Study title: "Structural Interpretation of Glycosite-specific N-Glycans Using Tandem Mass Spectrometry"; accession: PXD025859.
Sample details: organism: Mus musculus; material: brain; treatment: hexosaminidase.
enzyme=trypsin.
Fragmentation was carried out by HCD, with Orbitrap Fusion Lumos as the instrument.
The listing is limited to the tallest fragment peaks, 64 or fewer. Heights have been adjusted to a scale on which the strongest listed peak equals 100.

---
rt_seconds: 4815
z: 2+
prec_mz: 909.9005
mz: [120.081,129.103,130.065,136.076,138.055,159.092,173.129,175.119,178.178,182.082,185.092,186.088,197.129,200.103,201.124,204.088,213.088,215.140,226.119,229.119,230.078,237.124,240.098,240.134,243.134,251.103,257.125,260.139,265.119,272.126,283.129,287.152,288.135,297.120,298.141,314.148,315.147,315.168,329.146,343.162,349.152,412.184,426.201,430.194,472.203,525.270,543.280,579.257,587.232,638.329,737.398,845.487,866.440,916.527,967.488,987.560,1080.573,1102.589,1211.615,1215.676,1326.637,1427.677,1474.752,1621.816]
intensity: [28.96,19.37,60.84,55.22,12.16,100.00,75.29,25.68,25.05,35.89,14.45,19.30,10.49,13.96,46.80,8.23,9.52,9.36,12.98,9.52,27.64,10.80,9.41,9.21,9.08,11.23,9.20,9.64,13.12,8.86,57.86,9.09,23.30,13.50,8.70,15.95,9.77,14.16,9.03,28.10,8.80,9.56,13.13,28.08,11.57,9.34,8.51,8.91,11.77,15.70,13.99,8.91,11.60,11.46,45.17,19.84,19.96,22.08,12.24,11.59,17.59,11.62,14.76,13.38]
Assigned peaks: 182.082 -> y1, 283.129 -> y2, 201.124 -> b2, 315.168 -> b3, 430.194 -> b4, 543.280 -> b5, 265.119 -> y2-H2O, 579.257 -> y4-H2O, 298.141 -> b3-NH3, 412.184 -> b4-H2O, 525.270 -> b5-H2O, 173.129 -> a2, 314.148 -> int GQQ, 329.146 -> int VND, 343.162 -> int NDL, 349.152 -> int YGQ, 472.203 -> int NDLE, 136.076 -> immonium Y, 159.092 -> immonium W
Proposed peptide: TVNDLEDSYGQQWTY
Estimated confidence: 0.90
PTMs: none | Elemental formula: C80H111N19O30 | Monoisotopic mass: 1817.7744 Da | Error: +6.6 ppm | Share of listed intensity explained: 43% | Backbone bonds with an ion: 6 of 14 | Cleavage: one end was not made by the enzyme